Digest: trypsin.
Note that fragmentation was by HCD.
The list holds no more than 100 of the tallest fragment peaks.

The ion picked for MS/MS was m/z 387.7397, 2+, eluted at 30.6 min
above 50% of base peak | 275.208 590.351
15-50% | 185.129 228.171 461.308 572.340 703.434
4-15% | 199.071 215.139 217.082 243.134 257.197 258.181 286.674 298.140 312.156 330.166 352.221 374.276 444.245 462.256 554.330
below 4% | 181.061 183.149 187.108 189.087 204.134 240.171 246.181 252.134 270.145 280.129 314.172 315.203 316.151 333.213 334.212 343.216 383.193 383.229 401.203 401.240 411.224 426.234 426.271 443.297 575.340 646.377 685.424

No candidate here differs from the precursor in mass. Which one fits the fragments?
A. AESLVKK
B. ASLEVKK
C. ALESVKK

The answer is C. b and y ions matched in the spectrum: 5 for A, 5 for B and 9 for C.

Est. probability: 0.99
Peak annotations: b2 at 185.13 | internal SV at 187.11 | internal ES-CO at 189.09 | internal ES-H2O at 199.07 | internal LE-CO at 215.14 | internal ES at 217.08 | internal VK at 228.17 | internal LE at 243.13 | y2-H2O at 257.20 | y2-NH3 at 258.18 | y2 at 275.21 | y5-H2O 2+ at 286.67 | internal ESV-H2O at 298.14 | internal LES-H2O at 312.16 | b3 at 314.17 | internal SVK at 315.20 | internal ESV at 316.15 | internal LES at 330.17 | y6-H2O 2+ at 343.22 | y6 2+ at 352.22 | y3 at 374.28 | b4-H2O at 383.19 | b4 at 401.20 | y4-H2O at 443.30 | internal ESVK at 444.25 | y4 at 461.31 | y5-H2O at 572.34 | y5 at 590.35 | y6-H2O at 685.42 | y6 at 703.43